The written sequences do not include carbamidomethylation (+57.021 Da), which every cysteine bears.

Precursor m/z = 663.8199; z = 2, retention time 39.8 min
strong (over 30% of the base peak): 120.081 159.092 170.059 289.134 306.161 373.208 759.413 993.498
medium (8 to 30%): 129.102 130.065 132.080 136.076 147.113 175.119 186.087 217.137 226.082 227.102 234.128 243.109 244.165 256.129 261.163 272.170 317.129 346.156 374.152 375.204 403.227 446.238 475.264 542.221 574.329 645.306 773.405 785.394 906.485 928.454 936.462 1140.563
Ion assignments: y1 (147.11); y3 (373.21); y7 (773.41); y8 (936.46); y9 (993.50); y10 (1140.56); y1-H2O (129.10); a2 (306.16); int. PE (227.10); immonium F (120.08); immonium Y (136.08); immonium W (159.09)
Putative peptide: WFGYGETLPEK [0.99]
Mods: none
Calculated monoisotopic mass: 1325.6292 Da
Observed mass: 1325.625 Da
Order not fixed by the main ion series: G5-L8, P9-E10

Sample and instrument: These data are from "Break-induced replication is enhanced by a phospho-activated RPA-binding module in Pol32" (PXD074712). Organisms in this study: Escherichia coli and Saccharomyces cerevisiae. Sample conditions: material: recombinant Trx-Pol32 RBM (aa 248-264) fusion protein expressed in E. coli; treatment: in vitro kinase reaction with TAP-tagged Rim11. Enzyme: trypsin. Instrument: Orbitrap Exploris 480 (fragmentation by HCD).